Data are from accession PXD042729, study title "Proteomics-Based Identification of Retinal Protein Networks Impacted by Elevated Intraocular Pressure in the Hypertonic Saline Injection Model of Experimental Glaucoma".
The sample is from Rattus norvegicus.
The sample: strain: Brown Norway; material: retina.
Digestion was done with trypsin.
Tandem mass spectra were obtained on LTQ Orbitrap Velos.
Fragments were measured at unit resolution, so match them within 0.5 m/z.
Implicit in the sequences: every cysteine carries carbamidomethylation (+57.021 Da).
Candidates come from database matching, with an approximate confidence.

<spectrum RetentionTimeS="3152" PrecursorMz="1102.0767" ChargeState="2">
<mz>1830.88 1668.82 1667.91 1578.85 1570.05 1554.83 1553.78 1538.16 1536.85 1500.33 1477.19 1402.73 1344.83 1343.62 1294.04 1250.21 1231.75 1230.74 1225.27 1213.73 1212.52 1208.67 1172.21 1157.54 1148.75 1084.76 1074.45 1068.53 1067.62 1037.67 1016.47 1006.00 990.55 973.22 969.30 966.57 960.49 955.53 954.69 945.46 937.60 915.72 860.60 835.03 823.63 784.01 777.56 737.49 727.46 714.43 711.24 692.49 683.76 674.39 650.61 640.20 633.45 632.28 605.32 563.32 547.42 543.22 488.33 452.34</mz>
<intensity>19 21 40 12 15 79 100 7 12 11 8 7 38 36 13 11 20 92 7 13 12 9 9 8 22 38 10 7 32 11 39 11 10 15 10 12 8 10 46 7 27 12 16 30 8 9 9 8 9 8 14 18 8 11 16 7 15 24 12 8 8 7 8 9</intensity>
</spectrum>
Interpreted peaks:
  1553.78 y12
  1230.74 y9
  1554.83 y12 M+1
  954.69 y7
  1667.91 y13
  1016.47 y16^2
  1343.62 y10
  1067.62 y8
  937.60 y7-NH3
  632.28 b6-H2O
  1668.82 y13 M+1
  1830.88 y14
  692.49 y5
  650.61 b6
  860.60 b8
  1213.73 y9-NH3
  1536.85 y12-NH3
  674.39 y5-H2O
  777.56 y12^2
  823.63 y6
  945.46 a9
  1068.53 y8 M+1
Ranked matches:
1) TASIYNPIIYIMMNKQFR	confident, 99%
Modified residues: none
Formula: C101H159N25O26S2
Theoretical neutral mass: 2202.1330 Da
Precursor error: +2.7 ppm
Explained intensity: 56%
Bond coverage: 10 of 17
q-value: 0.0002
Protein: Rhodopsin (Rho, P51489)
Protein positions: 297-314
Organism: Rattus norvegicus
Measured neutral mass: 2202.139 Da
Stretches of unproven order: T1-A2, S3-I4, P7-I8, N14-R18